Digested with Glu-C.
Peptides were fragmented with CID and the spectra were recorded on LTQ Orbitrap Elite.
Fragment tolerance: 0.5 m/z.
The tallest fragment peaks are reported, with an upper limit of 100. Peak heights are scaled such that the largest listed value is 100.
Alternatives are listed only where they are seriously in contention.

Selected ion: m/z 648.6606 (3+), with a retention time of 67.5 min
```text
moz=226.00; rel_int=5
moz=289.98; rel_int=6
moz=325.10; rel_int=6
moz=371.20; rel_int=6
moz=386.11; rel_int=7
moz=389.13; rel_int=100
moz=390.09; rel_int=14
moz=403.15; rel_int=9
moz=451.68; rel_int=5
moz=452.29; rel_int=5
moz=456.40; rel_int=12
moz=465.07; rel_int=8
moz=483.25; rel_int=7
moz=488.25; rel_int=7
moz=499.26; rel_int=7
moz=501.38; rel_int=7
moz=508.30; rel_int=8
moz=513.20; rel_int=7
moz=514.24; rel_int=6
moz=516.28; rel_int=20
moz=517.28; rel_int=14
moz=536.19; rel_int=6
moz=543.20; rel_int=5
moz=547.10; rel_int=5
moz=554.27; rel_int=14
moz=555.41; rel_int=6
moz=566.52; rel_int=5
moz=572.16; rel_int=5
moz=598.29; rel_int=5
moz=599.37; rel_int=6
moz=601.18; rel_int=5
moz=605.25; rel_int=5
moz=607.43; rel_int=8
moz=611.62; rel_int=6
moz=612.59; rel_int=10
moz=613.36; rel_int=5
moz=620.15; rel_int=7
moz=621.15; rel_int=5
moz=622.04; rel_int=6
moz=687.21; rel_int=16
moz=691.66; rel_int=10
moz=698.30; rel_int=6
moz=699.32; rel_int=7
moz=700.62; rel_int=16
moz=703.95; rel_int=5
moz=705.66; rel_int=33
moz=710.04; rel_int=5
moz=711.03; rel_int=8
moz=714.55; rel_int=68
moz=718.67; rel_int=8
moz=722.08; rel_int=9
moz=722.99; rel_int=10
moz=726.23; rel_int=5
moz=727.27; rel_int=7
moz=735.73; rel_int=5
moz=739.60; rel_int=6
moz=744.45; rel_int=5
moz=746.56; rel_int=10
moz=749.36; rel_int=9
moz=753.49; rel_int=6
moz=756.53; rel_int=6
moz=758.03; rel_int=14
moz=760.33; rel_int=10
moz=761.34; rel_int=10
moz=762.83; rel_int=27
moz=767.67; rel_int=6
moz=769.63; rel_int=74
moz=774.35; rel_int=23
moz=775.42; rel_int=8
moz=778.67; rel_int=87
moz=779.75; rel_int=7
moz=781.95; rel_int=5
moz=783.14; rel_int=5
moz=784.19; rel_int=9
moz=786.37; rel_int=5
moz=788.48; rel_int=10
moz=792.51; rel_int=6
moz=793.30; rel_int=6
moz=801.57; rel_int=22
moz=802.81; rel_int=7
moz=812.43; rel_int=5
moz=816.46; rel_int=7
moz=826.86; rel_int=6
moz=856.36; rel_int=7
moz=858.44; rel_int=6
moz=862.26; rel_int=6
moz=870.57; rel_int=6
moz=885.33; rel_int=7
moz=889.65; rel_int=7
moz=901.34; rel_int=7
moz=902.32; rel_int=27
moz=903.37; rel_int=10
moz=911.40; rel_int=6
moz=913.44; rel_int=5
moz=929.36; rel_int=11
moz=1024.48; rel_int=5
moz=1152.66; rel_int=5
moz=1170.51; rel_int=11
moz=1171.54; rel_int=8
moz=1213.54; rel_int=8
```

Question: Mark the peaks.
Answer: {"y4": 389.13, "y7": 774.35, "y8": 902.32, "y13^2": 687.21, "y15^2": 758.03, "y16^2": 801.57, "b7": 572.16, "b9": 744.45, "b10": 858.44, "b11": 929.36, "b13": 1170.51, "b15^2": 714.55, "b16^2": 778.67, "b17^2": 826.86, "y8-17": 885.33, "b4-18": 325.10, "b7-18": 554.27, "b11-18": 911.40, "b11-18^2": 456.40, "b12-18": 1024.48, "b16-18^2": 769.63, "b15-18^2 or b15-17^2": 705.66, "y15-17^2 or y15-18^2": 749.36, "y4 13C": 390.09, "b7-18 13C": 555.41, "y7 13C": 775.42, "y8 13C": 903.37, "b13 13C": 1171.54}

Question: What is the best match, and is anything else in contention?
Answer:
- AATVSAAATNALQKEQPSGE: 99%

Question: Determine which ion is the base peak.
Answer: It is y4 at m/z 389.13: the last 4 residues (PSGE), charge 1+.

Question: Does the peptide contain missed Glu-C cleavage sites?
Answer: The peptide has 1, after E15.